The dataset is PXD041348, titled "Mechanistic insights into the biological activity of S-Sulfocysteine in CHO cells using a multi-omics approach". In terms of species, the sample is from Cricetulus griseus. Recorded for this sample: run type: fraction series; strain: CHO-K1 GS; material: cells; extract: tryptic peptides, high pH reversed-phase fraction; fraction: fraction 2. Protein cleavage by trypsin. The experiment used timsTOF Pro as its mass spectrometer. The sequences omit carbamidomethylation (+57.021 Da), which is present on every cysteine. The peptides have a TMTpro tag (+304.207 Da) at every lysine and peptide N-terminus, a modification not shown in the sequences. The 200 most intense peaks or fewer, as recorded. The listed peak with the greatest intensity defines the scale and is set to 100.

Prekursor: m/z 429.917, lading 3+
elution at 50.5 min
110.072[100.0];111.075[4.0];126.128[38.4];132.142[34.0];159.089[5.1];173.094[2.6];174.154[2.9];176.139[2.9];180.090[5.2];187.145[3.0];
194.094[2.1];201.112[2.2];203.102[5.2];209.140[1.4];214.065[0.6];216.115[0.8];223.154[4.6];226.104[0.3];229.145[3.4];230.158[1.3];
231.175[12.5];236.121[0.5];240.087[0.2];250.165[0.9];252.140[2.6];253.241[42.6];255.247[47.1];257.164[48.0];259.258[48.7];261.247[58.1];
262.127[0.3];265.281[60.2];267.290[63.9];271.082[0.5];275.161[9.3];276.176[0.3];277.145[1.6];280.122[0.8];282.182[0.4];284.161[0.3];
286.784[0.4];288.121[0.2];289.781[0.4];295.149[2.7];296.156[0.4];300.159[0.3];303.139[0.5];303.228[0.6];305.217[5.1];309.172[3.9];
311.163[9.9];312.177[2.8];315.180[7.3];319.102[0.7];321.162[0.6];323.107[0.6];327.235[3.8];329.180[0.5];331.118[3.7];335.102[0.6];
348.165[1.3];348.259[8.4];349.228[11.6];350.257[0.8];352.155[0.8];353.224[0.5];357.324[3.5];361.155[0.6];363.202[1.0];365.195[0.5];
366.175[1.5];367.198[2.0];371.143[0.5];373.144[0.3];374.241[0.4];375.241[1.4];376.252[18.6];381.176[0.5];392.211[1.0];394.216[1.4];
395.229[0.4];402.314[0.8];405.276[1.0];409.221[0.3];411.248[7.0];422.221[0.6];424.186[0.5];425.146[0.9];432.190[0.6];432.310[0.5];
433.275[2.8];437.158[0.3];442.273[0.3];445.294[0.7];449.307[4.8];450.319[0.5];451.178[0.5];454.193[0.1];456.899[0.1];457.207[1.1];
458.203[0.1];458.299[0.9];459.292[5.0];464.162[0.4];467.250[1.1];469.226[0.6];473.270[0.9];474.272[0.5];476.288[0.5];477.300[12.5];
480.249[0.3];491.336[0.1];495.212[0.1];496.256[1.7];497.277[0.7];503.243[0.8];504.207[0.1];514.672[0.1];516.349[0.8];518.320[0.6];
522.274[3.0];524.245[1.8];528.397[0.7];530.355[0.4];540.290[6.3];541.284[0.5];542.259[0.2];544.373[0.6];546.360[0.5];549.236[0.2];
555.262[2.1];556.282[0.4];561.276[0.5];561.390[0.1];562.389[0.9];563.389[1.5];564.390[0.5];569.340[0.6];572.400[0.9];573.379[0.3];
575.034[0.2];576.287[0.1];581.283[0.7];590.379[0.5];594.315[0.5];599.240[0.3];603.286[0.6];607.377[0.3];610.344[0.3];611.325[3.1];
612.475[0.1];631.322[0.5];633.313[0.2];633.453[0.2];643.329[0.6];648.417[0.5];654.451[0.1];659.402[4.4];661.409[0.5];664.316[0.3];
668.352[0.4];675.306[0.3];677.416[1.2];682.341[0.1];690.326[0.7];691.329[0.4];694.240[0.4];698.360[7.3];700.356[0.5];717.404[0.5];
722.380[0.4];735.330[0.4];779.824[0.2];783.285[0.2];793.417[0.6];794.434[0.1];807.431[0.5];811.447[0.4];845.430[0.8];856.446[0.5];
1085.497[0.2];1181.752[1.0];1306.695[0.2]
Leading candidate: ATLSAEVHR, probability 99%
PTMs: only the fixed ones | Formula: C49[13C]7H95N15[15N]2O17 | Backbone bonds with an ion: 7 of 8 | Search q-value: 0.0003 | Protein match: Nucleolar protein 11 isoform X5 (Nol11, A0A9J7GB79) | Protein positions: 112-120 | Organism: Cricetulus griseus | Measured neutral mass: 1286.729 Da
Marked peaks:
- 312.177: y2
- 411.248: y3
- 540.290: y4
- 611.325: y5
- 698.360: y6
- 811.447: y7
- 376.252: b1
- 477.300: b2
- 590.379: b3
- 677.416: b4
- 295.149: y2-NH3
- 394.216: y3-NH3
- 522.274: y4-H2O
- 459.292: b2-H2O
- 659.402: b4-H2O
- 348.259: a1
- 449.307: a2
- 562.389: a3
- 288.121: int(SAE)
- 348.165: int(EVH-H2O)
- 366.175: int(EVH)
- 110.072: immonium H
- 305.217: whole tag
- 126.128: reporter ion
- 132.142: reporter ion
- 111.075: immonium H+i